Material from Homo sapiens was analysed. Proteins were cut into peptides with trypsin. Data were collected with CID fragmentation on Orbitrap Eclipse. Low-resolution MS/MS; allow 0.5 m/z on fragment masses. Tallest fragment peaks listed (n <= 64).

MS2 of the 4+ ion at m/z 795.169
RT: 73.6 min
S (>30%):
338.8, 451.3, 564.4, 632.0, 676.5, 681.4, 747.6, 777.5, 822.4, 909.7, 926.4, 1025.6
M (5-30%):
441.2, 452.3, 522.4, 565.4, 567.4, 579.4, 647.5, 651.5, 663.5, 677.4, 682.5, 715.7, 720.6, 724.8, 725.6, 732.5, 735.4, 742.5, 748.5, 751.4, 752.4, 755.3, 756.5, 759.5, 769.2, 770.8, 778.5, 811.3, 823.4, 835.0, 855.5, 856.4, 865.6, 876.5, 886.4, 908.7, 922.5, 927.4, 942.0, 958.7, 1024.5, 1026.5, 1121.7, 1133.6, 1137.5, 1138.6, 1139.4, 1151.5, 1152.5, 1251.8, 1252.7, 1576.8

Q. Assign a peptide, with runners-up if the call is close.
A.
- (tmtpro)-TDVMAPDVEVSQPSVEVDVEAPGAK(tmtpro) | almost certain

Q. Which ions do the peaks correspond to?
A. {"451.3": "y_1", "522.4": "y_2", "579.4": "y_3", "676.5": "y_4", "338.8": "y_4++", "747.6": "y_5", "876.5": "y_6", "865.6": "y_14++", "958.7": "y_16++", "751.4": "b_4", "822.4": "b_5", "1133.6": "b_8", "632.0": "b_9++", "681.4": "b_10++", "1576.8": "b_12", "1151.5": "b_19++", "1251.8": "b_21++", "452.3": "y_1 iso1", "677.4": "y_4 iso1", "748.5": "y_5 iso1", "823.4": "b_5 iso1"}